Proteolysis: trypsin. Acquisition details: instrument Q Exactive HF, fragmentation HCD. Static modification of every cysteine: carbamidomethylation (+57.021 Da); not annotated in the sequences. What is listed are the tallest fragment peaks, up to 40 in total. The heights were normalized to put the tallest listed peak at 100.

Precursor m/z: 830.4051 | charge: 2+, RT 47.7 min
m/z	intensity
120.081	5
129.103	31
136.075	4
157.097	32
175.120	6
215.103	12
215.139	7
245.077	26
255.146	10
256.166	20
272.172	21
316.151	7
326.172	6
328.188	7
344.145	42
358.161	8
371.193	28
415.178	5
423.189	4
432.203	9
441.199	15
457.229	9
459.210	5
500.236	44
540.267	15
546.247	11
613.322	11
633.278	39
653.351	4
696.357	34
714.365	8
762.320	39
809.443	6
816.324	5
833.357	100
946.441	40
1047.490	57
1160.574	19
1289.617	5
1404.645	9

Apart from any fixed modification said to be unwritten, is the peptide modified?
Yes, it is modified: carbamylation on the N-terminus.

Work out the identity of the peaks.
y1 175.12 | y2 272.17 | y3 432.20 | y4 546.25 | y5 633.28 | y6 762.32 | y7 833.36 | y8 946.44 | y9 1047.49 | y10 1160.57 | y11 1289.62 | y12 1404.65 | b1 157.10 | b2 256.17 | b3 371.19 | b4 500.24 | b5 613.32 | b6 714.37 | y2-NH3 255.15 | y3-NH3 415.18 | y7-NH3 816.32 | b6-H2O 696.36 | b7-H2O 809.44 | a1 129.10 | internal VD 215.10 | internal LT 215.14 | internal DE 245.08 | internal VDE 344.15 | internal DEL 358.16 | internal VDEL 457.23 | internal DELT 459.21

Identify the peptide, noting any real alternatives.
[Carbamyl]-IVDELTIAESNCPR
Confidence in the match: highly likely, 90%

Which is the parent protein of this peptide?
Collagen alpha-3(VI) chain (COL6A3, A0A8D0XST9), residues 2427 to 2440; the same sequence is also encoded elsewhere (other genes: 50).

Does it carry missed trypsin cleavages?
There are none.

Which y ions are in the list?
y1, y2, y3, y4, y5, y6, y7, y8, y9, y10, y11 and y12.